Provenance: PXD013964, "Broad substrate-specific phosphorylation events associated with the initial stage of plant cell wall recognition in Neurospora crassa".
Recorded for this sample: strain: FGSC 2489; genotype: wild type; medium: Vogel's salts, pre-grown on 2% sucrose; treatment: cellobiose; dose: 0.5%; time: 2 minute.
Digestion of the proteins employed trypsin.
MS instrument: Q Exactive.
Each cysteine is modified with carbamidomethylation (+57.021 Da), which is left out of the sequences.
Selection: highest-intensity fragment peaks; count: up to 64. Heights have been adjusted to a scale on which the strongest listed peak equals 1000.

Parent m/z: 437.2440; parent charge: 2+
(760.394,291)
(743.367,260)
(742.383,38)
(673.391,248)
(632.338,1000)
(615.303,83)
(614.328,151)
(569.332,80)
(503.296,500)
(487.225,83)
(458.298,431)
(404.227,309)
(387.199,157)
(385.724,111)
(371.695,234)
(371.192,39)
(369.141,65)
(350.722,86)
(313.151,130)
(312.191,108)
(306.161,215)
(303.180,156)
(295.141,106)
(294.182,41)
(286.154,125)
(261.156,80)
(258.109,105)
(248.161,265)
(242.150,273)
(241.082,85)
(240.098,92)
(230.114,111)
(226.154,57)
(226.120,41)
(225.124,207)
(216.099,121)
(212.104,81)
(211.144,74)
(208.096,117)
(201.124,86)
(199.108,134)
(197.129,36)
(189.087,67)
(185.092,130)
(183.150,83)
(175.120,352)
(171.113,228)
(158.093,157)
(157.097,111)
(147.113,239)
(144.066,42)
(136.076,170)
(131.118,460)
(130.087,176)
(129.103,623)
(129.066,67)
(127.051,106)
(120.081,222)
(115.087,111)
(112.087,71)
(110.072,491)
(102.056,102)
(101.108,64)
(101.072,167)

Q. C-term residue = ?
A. Arginine (R)

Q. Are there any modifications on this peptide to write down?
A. None to report.

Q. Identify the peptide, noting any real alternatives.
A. IQEVTGAR
Match probability: 99%

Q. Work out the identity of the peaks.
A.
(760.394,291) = y7
(743.367,260) = y7-NH3
(742.383,38) = y7-H2O
(673.391,248) = ?
(632.338,1000) = y6
(615.303,83) = y6-NH3
(614.328,151) = y6-H2O
(569.332,80) = ?
(503.296,500) = y5
(487.225,83) = ?
(458.298,431) = ?
(404.227,309) = y4
(387.199,157) = y4-NH3
(385.724,111) = ?
(371.695,234) = y7-H2O²⁺
(371.192,39) = b3
(369.141,65) = ?
(350.722,86) = ?
(313.151,130) = ?
(312.191,108) = ?
(306.161,215) = ?
(303.180,156) = y3
(295.141,106) = ?
(294.182,41) = ?
(286.154,125) = y3-NH3
(261.156,80) = ?
(258.109,105) = ?
(248.161,265) = ?
(242.150,273) = b2
(241.082,85) = ?
(240.098,92) = ?
(230.114,111) = internal TGA
(226.154,57) = ?
(226.120,41) = ?
(225.124,207) = b2-NH3
(216.099,121) = ?
(212.104,81) = internal TGA-H2O
(211.144,74) = ?
(208.096,117) = ?
(201.124,86) = ?
(199.108,134) = ?
(197.129,36) = ?
(189.087,67) = ?
(185.092,130) = ?
(183.150,83) = ?
(175.120,352) = y1
(171.113,228) = ?
(158.093,157) = y1-NH3
(157.097,111) = ?
(147.113,239) = ?
(144.066,42) = ?
(136.076,170) = ?
(131.118,460) = ?
(130.087,176) = ?
(129.103,623) = ?
(129.066,67) = ?
(127.051,106) = ?
(120.081,222) = ?
(115.087,111) = ?
(112.087,71) = R-NH3 immonium
(110.072,491) = ?
(102.056,102) = E immonium
(101.108,64) = ?
(101.072,167) = Q immonium

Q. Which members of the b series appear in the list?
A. b2 and b3.

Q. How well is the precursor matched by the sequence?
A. m/z calculated: 437.2431. Resulting error: +2.1 ppm.

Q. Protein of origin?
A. Alanine--tRNA ligase (ALA1, Q7SHP9), residues 417 to 424.